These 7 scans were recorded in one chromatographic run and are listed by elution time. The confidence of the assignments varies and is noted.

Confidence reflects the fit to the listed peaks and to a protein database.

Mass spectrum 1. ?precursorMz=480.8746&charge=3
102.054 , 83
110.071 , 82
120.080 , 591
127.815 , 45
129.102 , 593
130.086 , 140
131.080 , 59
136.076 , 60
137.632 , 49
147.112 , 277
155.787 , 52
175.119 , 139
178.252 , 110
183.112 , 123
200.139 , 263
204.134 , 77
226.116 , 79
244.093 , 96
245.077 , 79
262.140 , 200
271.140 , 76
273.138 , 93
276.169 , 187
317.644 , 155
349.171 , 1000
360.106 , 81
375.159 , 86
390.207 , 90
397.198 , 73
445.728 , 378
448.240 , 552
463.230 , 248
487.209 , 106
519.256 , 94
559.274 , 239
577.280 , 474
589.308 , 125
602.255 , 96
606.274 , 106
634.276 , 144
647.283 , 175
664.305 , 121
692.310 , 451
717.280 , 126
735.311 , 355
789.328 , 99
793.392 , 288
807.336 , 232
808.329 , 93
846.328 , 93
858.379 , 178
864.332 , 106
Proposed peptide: FKNEDN[+0.9840]DEVSDK (99%)
Monoisotopic mass: 1439.6052 Da
Peak annotations:
102.054 , 83 (immonium E)
110.071 , 82 (none)
120.080 , 591 (immonium F)
127.815 , 45 (none)
129.102 , 593 (y1-H2O)
130.086 , 140 (y1-NH3)
131.080 , 59 (none)
136.076 , 60 (none)
137.632 , 49 (none)
147.112 , 277 (y1)
155.787 , 52 (none)
175.119 , 139 (none)
178.252 , 110 (none)
183.112 , 123 (none)
200.139 , 263 (none)
204.134 , 77 (none)
226.116 , 79 (none)
244.093 , 96 (int NE)
245.077 , 79 (int ED)
262.140 , 200 (y2)
271.140 , 76 (none)
273.138 , 93 (none)
276.169 , 187 (b2)
317.644 , 155 (b5^2)
349.171 , 1000 (y3)
360.106 , 81 (int EDN[+0.9840])
375.159 , 86 (b6^2)
390.207 , 90 (b3)
397.198 , 73 (none)
445.728 , 378 (none)
448.240 , 552 (y4)
463.230 , 248 (none)
487.209 , 106 (none)
519.256 , 94 (b4)
559.274 , 239 (y5-H2O)
577.280 , 474 (y5)
589.308 , 125 (none)
602.255 , 96 (none)
606.274 , 106 (none)
634.276 , 144 (b5)
647.283 , 175 (y11^2)
664.305 , 121 (none)
692.310 , 451 (y6)
717.280 , 126 (none)
735.311 , 355 (none)
789.328 , 99 (y7-H2O)
793.392 , 288 (none)
807.336 , 232 (y7)
808.329 , 93 (none)
846.328 , 93 (b7-H2O)
858.379 , 178 (none)
864.332 , 106 (b7)

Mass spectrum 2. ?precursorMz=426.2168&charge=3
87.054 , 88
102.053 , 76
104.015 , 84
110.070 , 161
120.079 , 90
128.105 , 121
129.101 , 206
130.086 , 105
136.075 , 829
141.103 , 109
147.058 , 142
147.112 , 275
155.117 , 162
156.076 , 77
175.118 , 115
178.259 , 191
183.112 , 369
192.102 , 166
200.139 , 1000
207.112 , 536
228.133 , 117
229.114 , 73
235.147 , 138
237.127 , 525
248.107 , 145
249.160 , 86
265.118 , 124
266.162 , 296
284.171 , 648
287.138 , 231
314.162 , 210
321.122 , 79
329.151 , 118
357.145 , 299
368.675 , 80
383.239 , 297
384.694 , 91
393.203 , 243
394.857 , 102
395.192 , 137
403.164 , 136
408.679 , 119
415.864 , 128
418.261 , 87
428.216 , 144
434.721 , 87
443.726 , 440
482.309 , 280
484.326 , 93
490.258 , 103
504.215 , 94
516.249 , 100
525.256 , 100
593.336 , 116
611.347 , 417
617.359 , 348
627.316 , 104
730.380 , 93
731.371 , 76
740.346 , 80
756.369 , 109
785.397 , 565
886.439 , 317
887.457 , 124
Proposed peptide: NLYTC[+71.0371]EVVHK (90%)
Peak annotations:
87.054 , 88 (a1)
102.053 , 76 (immonium E)
104.015 , 84 (none)
110.070 , 161 (immonium H)
120.079 , 90 (none)
128.105 , 121 (none)
129.101 , 206 (y1-H2O)
130.086 , 105 (y1-NH3)
136.075 , 829 (immonium Y)
141.103 , 109 (none)
147.058 , 142 (none)
147.112 , 275 (y1)
155.117 , 162 (none)
156.076 , 77 (none)
175.118 , 115 (none)
178.259 , 191 (none)
183.112 , 369 (none)
192.102 , 166 (none)
200.139 , 1000 (a2)
207.112 , 536 (none)
228.133 , 117 (b2)
229.114 , 73 (none)
235.147 , 138 (none)
237.127 , 525 (none)
248.107 , 145 (none)
249.160 , 86 (none)
265.118 , 124 (int YT)
266.162 , 296 (y2-H2O)
284.171 , 648 (y2)
287.138 , 231 (none)
314.162 , 210 (none)
321.122 , 79 (none)
329.151 , 118 (none)
357.145 , 299 (none)
368.675 , 80 (none)
383.239 , 297 (y3)
384.694 , 91 (y6-NH3^2)
393.203 , 243 (y6^2)
394.857 , 102 (none)
395.192 , 137 (none)
403.164 , 136 (int C[+71.0371]EV)
408.679 , 119 (none)
415.864 , 128 (none)
418.261 , 87 (none)
428.216 , 144 (none)
434.721 , 87 (y7-H2O^2)
443.726 , 440 (y7^2)
482.309 , 280 (y4)
484.326 , 93 (none)
490.258 , 103 (none)
504.215 , 94 (none)
516.249 , 100 (y8-H2O^2)
525.256 , 100 (y8^2)
593.336 , 116 (y5-H2O)
611.347 , 417 (y5)
617.359 , 348 (none)
627.316 , 104 (none)
730.380 , 93 (none)
731.371 , 76 (none)
740.346 , 80 (none)
756.369 , 109 (none)
785.397 , 565 (y6)
886.439 , 317 (y7)
887.457 , 124 (none)

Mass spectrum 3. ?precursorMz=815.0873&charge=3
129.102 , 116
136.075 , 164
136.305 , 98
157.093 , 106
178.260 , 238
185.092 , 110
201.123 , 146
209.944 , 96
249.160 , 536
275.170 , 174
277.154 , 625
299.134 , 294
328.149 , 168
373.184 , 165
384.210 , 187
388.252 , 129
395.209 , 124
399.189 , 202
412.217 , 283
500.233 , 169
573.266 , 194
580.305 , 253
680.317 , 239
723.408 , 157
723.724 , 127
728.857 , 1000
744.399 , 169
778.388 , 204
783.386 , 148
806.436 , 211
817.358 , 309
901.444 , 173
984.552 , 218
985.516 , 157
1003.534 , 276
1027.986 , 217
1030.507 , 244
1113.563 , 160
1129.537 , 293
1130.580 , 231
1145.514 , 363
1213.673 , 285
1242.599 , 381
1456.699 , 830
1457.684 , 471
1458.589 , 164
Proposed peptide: YLLPSNISVPTIN[+0.9840]NVHTSESTR (75%); or YLLPSNISVPTINN[+0.9840]VHTSESTR (15%)
Peak annotations (first sequence):
129.102 , 116 (none)
136.075 , 164 (immonium Y)
136.305 , 98 (none)
157.093 , 106 (none)
178.260 , 238 (none)
185.092 , 110 (none)
201.123 , 146 (none)
209.944 , 96 (none)
249.160 , 536 (a2)
275.170 , 174 (none)
277.154 , 625 (b2)
299.134 , 294 (int PSN)
328.149 , 168 (none)
373.184 , 165 (none)
384.210 , 187 (none)
388.252 , 129 (none)
395.209 , 124 (none)
399.189 , 202 (none)
412.217 , 283 (int LPSN)
500.233 , 169 (none)
573.266 , 194 (y10^2)
580.305 , 253 (none)
680.317 , 239 (y6)
723.408 , 157 (none)
723.724 , 127 (none)
728.857 , 1000 (y13^2)
744.399 , 169 (none)
778.388 , 204 (y14^2)
783.386 , 148 (none)
806.436 , 211 (none)
817.358 , 309 (none)
901.444 , 173 (none)
984.552 , 218 (none)
985.516 , 157 (none)
1003.534 , 276 (none)
1027.986 , 217 (none)
1030.507 , 244 (y9)
1113.563 , 160 (none)
1129.537 , 293 (none)
1130.580 , 231 (none)
1145.514 , 363 (y10)
1213.673 , 285 (none)
1242.599 , 381 (none)
1456.699 , 830 (y13)
1457.684 , 471 (none)
1458.589 , 164 (none)

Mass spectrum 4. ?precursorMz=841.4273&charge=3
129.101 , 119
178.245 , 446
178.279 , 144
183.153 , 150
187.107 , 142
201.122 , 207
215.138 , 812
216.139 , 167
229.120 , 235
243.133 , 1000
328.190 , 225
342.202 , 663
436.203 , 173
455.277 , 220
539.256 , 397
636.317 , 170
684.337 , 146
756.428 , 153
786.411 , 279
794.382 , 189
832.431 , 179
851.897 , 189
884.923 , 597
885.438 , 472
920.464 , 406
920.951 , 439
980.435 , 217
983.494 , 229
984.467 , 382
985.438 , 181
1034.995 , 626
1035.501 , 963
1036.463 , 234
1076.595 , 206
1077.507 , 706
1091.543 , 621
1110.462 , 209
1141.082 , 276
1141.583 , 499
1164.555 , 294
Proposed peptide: DIVMTQAPLSVSVTPGESASISC[+71.0371]R selected as M+3 (90%)
Peak annotations:
129.101 , 119 (none)
178.245 , 446 (none)
178.279 , 144 (none)
183.153 , 150 (none)
187.107 , 142 (none)
201.122 , 207 (a2)
215.138 , 812 (none)
216.139 , 167 (none)
229.120 , 235 (b2)
243.133 , 1000 (none)
328.190 , 225 (b3)
342.202 , 663 (none)
436.203 , 173 (y3)
455.277 , 220 (none)
539.256 , 397 (y10^2)
636.317 , 170 (y5)
684.337 , 146 (none)
756.428 , 153 (none)
786.411 , 279 (none)
794.382 , 189 (y7)
832.431 , 179 (y16^2)
851.897 , 189 (none)
884.923 , 597 (none)
885.438 , 472 (none)
920.464 , 406 (none)
920.951 , 439 (none)
980.435 , 217 (y9)
983.494 , 229 (none)
984.467 , 382 (none)
985.438 , 181 (none)
1034.995 , 626 (none)
1035.501 , 963 (none)
1036.463 , 234 (none)
1076.595 , 206 (none)
1077.507 , 706 (y10)
1091.543 , 621 (none)
1110.462 , 209 (none)
1141.082 , 276 (none)
1141.583 , 499 (none)
1164.555 , 294 (none)

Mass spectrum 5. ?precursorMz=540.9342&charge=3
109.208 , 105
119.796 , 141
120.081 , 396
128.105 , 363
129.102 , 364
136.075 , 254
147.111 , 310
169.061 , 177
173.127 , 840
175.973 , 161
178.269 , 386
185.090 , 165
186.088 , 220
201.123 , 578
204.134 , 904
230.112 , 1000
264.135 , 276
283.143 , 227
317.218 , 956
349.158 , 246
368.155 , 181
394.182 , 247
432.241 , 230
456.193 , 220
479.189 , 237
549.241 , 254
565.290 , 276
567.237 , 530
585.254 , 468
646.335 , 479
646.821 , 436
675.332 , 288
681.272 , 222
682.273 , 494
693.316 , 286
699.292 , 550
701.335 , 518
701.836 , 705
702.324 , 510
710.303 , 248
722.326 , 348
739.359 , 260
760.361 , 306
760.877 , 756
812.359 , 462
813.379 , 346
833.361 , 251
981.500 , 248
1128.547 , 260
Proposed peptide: VTQYFGLLNEDLGK, carrying an aluminium ion in place of three protons (+23.958 Da) at an undetermined site (90%)
Peak annotations:
109.208 , 105 (none)
119.796 , 141 (none)
120.081 , 396 (immonium F)
128.105 , 363 (none)
129.102 , 364 (y1-H2O)
136.075 , 254 (immonium Y)
147.111 , 310 (y1)
169.061 , 177 (none)
173.127 , 840 (a2)
175.973 , 161 (none)
178.269 , 386 (none)
185.090 , 165 (none)
186.088 , 220 (none)
201.123 , 578 (b2)
204.134 , 904 (y2)
230.112 , 1000 (int TQ)
264.135 , 276 (none)
283.143 , 227 (none)
317.218 , 956 (y3)
349.158 , 246 (none)
368.155 , 181 (none)
394.182 , 247 (none)
432.241 , 230 (y4)
456.193 , 220 (none)
479.189 , 237 (none)
549.241 , 254 (none)
565.290 , 276 (none)
567.237 , 530 (y5-H2O)
585.254 , 468 (y5)
646.335 , 479 (none)
646.821 , 436 (y11^2)
675.332 , 288 (none)
681.272 , 222 (y6-H2O)
682.273 , 494 (y6-NH3)
693.316 , 286 (none)
699.292 , 550 (y6)
701.335 , 518 (none)
701.836 , 705 (y12-H2O^2)
702.324 , 510 (y12-NH3^2)
710.303 , 248 (none)
722.326 , 348 (none)
739.359 , 260 (none)
760.361 , 306 (none)
760.877 , 756 (none)
812.359 , 462 (y7)
813.379 , 346 (none)
833.361 , 251 (none)
981.500 , 248 (none)
1128.547 , 260 (none)

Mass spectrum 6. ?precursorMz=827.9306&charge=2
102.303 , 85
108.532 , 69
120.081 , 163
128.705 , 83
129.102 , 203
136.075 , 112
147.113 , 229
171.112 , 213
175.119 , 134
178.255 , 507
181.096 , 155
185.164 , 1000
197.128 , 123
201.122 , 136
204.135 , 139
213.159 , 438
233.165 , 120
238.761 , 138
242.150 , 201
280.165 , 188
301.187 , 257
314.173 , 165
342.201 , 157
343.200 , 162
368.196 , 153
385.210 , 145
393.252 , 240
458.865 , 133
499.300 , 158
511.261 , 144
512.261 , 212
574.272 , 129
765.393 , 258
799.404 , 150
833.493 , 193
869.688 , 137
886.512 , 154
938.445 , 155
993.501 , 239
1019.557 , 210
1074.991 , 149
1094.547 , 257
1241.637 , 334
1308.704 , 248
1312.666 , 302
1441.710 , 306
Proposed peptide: VIEAFTDLGWEFVK selected as M+1 (99%)
Monoisotopic mass: 1652.8450 Da
Peak annotations:
102.303 , 85 (none)
108.532 , 69 (none)
120.081 , 163 (immonium F)
128.705 , 83 (none)
129.102 , 203 (y1-H2O)
136.075 , 112 (none)
147.113 , 229 (y1)
171.112 , 213 (int LG)
175.119 , 134 (none)
178.255 , 507 (none)
181.096 , 155 (none)
185.164 , 1000 (a2)
197.128 , 123 (none)
201.122 , 136 (none)
204.135 , 139 (none)
213.159 , 438 (b2)
233.165 , 120 (none)
238.761 , 138 (none)
242.150 , 201 (none)
280.165 , 188 (none)
301.187 , 257 (none)
314.173 , 165 (int IEA)
342.201 , 157 (b3)
343.200 , 162 (none)
368.196 , 153 (none)
385.210 , 145 (none)
393.252 , 240 (y3)
458.865 , 133 (none)
499.300 , 158 (none)
511.261 , 144 (none)
512.261 , 212 (none)
574.272 , 129 (none)
765.393 , 258 (y6)
799.404 , 150 (none)
833.493 , 193 (none)
869.688 , 137 (none)
886.512 , 154 (none)
938.445 , 155 (none)
993.501 , 239 (y8)
1019.557 , 210 (none)
1074.991 , 149 (none)
1094.547 , 257 (y9)
1241.637 , 334 (y10)
1308.704 , 248 (none)
1312.666 , 302 (y11)
1441.710 , 306 (y12)

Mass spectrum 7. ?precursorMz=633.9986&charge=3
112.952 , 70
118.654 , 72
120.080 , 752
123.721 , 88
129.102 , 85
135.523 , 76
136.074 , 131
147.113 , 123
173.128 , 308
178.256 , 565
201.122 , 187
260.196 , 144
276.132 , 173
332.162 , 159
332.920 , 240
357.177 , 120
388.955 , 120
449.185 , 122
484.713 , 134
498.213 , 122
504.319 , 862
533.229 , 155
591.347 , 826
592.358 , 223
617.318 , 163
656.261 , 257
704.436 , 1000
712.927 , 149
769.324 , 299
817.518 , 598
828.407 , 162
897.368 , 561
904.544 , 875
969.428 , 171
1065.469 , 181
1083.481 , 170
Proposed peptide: GGFQELDQVSLLSPFLK and a sodium ion in place of a proton (+21.982 Da), position not fixed by the fragments (90%)
Peak annotations:
112.952 , 70 (none)
118.654 , 72 (none)
120.080 , 752 (immonium F)
123.721 , 88 (none)
129.102 , 85 (y1-H2O)
135.523 , 76 (none)
136.074 , 131 (none)
147.113 , 123 (y1)
173.128 , 308 (int SL-CO)
178.256 , 565 (none)
201.122 , 187 (int SL)
260.196 , 144 (y2)
276.132 , 173 (int FQ)
332.162 , 159 (int SPF)
332.920 , 240 (none)
357.177 , 120 (int LDQ)
388.955 , 120 (none)
449.185 , 122 (none)
484.713 , 134 (none)
498.213 , 122 (none)
504.319 , 862 (y4)
533.229 , 155 (none)
591.347 , 826 (y5)
592.358 , 223 (none)
617.318 , 163 (none)
656.261 , 257 (none)
704.436 , 1000 (y6)
712.927 , 149 (none)
769.324 , 299 (b7)
817.518 , 598 (y7)
828.407 , 162 (none)
897.368 , 561 (b8)
904.544 , 875 (y8)
969.428 , 171 (none)
1065.469 , 181 (b10-H2O)
1083.481 , 170 (b10)

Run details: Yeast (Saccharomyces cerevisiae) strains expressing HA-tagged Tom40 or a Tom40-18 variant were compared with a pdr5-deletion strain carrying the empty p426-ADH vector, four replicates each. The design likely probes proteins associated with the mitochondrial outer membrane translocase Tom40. Sample conditions: organism: Saccharomyces cerevisiae. The protease used was trypsin. The data were collected using HCD fragmentation.